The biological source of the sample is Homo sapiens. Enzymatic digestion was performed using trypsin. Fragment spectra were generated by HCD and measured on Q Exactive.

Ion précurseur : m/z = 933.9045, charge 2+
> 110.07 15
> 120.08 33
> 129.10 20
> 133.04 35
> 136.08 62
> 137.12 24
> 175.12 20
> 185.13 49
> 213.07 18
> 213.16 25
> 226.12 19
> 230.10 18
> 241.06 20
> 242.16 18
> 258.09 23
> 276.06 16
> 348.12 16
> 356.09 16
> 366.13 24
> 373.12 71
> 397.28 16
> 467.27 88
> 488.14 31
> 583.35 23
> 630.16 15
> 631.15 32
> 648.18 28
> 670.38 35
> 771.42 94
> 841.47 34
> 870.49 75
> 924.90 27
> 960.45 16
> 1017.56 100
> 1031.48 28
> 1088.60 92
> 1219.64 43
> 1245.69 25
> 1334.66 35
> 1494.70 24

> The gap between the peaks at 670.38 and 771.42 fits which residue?
Here the gap is 101.04, a match for threonine (T) with its residue mass of 101.05.

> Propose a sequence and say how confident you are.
{"C(cam)PDC(cam)DMAFVTSGELVR(+10)": "99%"}

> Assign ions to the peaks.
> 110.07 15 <n/a>
> 120.08 33 <Imm-F>
> 129.10 20 <n/a>
> 133.04 35 <a1>
> 136.08 62 <n/a>
> 137.12 24 <n/a>
> 175.12 20 <n/a>
> 185.13 49 <y1>
> 213.07 18 <n/a>
> 213.16 25 <internal-LV>
> 226.12 19 <n/a>
> 230.10 18 <a2>
> 241.06 20 <n/a>
> 242.16 18 <n/a>
> 258.09 23 <b2>
> 276.06 16 <internal-DC(cam)>
> 348.12 16 <n/a>
> 356.09 16 <n/a>
> 366.13 24 <n/a>
> 373.12 71 <b3>
> 397.28 16 <y3>
> 467.27 88 <n/a>
> 488.14 31 <internal-PDC(cam)D>
> 583.35 23 <y5>
> 630.16 15 <b5-H2O>
> 631.15 32 <n/a>
> 648.18 28 <b5>
> 670.38 35 <y6>
> 771.42 94 <y7>
> 841.47 34 <n/a>
> 870.49 75 <y8>
> 924.90 27 <prec-H2O++>
> 960.45 16 <n/a>
> 1017.56 100 <y9>
> 1031.48 28 <n/a>
> 1088.60 92 <y10>
> 1219.64 43 <y11>
> 1245.69 25 <n/a>
> 1334.66 35 <y12>
> 1494.70 24 <y13>